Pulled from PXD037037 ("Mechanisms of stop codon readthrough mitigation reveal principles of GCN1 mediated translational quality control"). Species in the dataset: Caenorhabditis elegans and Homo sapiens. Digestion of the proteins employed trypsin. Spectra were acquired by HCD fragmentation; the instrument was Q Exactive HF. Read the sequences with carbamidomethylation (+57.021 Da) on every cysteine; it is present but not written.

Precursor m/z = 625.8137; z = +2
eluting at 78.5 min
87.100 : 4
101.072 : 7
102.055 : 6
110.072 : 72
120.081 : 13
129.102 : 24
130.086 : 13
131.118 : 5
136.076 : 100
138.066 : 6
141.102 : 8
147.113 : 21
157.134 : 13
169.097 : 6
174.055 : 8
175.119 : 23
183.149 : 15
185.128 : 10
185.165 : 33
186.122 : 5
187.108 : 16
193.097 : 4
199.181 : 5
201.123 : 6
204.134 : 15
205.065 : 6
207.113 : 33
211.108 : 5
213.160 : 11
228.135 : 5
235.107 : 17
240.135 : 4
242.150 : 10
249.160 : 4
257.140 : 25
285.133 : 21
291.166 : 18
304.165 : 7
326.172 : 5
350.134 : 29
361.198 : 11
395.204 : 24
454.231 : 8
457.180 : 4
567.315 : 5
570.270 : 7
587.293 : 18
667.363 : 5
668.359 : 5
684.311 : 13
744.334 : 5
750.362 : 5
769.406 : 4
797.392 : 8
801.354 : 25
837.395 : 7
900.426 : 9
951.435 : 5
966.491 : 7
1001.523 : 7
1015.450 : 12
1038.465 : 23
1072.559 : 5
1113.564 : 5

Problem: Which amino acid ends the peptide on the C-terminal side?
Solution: Arginine, R.

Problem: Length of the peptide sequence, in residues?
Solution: It contains 10 residues.

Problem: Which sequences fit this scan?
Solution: VLSNSYPEWR, very strong, 99%

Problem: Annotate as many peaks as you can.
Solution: immonium E = 102.055; immonium Y = 136.076; y1+ = 175.119; a2+ = 185.165; b2+ = 213.160; y2+ = 361.198; y4-NH3+ = 570.270; y4+ = 587.293; y5+ = 750.362; y6+ = 837.395; y7+ = 951.435; y8+ = 1038.465

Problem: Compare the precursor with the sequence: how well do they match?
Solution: We calculate m/z 625.8118, so the error is +3.0 ppm.

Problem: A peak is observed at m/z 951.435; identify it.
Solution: The peak at m/z 951.435 is assigned to y7+, which represents the last 7 residues (NSYPEWR), charge 1+.

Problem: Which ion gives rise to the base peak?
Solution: It is immonium Y at m/z 136.076: the immonium ion of tyrosine.